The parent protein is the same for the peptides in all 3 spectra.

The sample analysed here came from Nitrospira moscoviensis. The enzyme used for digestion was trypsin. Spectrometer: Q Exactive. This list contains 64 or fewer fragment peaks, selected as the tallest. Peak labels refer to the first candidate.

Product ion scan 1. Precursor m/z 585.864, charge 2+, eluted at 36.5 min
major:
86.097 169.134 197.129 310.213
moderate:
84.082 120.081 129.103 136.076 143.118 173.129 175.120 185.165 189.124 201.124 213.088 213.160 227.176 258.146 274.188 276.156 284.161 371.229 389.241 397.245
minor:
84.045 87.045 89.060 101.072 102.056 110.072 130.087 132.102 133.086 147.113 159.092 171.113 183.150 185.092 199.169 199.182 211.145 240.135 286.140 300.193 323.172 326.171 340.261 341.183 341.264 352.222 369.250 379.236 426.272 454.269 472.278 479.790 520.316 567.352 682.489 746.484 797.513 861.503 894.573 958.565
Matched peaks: 84.082 imm K-NH3, 86.097 imm L/I, 129.103 y1-H2O, 130.087 y1-NH3, 147.113 y1, 185.165 a2, 213.160 b2, 310.213 b3, 326.171 int(IPD), 479.790 y8++, 520.316 y4, 682.489 y6-CH4SO, 746.484 y6, 797.513 y7-CH4SO, 894.573 y8-CH4SO, 958.565 y8
Peptide matches:
- VIPDLIM[Oxidation]LLK | 0.98

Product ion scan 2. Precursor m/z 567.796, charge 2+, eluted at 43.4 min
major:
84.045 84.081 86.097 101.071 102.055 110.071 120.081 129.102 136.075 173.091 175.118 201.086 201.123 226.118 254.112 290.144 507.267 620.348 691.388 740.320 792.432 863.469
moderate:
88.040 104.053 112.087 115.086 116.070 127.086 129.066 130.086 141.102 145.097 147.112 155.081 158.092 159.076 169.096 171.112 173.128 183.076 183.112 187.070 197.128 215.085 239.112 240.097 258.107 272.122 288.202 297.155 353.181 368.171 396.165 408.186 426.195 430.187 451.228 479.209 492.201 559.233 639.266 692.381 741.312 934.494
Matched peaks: 84.045 imm E-H2O, 86.097 imm L/I, 101.071 imm Q, 102.055 a1, 112.087 imm R-NH3, 120.081 imm F, 158.092 y1-NH3, 171.112 int(LG), 173.091 a2, 175.118 y1, 183.076 b2-H2O, 201.086 b2, 254.112 b3-H2O, 272.122 b3, 426.195 b5-H2O, 507.267 y4, 620.348 y5, 691.388 y6, 792.432 y7, 863.469 y8
Peptide matches:
- EAAATALGQFR | 0.99

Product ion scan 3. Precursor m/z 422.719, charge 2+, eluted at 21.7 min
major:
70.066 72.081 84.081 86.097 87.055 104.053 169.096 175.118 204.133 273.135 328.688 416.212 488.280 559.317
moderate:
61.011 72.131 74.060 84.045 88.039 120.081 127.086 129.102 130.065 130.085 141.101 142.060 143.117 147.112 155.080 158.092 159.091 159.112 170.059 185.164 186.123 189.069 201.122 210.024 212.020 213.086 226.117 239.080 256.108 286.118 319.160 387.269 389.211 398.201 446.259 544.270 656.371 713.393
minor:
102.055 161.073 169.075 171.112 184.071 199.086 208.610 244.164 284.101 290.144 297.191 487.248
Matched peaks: 70.066 imm P, 72.081 imm V, 88.039 imm D, 104.053 imm M, 158.092 y1-NH3, 161.073 a2, 175.118 y1, 189.069 b2, 226.117 int(GPA), 286.118 b3, 290.144 y2, 328.688 y6++, 389.211 y3, 488.280 y4, 559.317 y5, 656.371 y6, 713.393 y7
Peptide matches:
- MGPAVVDR | 0.99
Another precursor seems to contribute: NWGAPDGK, 2+, precursor 422.70. Ions: 147.112 y1, 204.133 y2, 319.160 y3, 416.212 y4, 487.248 y5, 544.270 y6

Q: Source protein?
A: HEAT repeat domain-containing protein (NITMOv2_4500, A0A0K2GJ22).

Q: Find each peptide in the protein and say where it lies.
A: MGPAVVDR (92-99), EAAATALGQFR (323-333), VIPDLIMLLK (337-346).

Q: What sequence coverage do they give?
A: A total of 29 of 454 residues (6%).